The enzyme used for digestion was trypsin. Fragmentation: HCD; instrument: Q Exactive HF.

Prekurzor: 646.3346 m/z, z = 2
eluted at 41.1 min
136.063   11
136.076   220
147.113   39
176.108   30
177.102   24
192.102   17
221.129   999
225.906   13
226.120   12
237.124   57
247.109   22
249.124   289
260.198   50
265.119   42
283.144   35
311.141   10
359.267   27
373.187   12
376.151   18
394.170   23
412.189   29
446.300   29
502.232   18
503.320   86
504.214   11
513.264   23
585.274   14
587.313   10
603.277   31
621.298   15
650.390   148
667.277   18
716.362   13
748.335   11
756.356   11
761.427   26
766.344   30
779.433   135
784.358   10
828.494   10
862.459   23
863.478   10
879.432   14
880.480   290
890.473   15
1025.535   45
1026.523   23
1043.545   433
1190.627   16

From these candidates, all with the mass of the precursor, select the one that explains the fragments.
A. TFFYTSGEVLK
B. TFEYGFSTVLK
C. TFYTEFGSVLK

Option C: TFYTEFGSVLK.

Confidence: confident, 99%
Identified fragments: 221.129 a2+; 1043.545 y9+; 880.480 y8+; 249.124 b2+; 136.076 immonium Y; 650.390 y6+; 779.433 y7+; 503.320 y5+; 237.124 internal-YT-CO; 260.198 y2+; 1025.535 y9-H2O+; 265.119 internal-YT; 147.113 y1+; 283.144 internal-FY-CO; 412.189 b3+; 446.300 y4+; 359.267 y3+; 761.427 y7-H2O+; 1026.523 y9-NH3+; 247.109 internal-YT-H2O; 311.141 internal-FY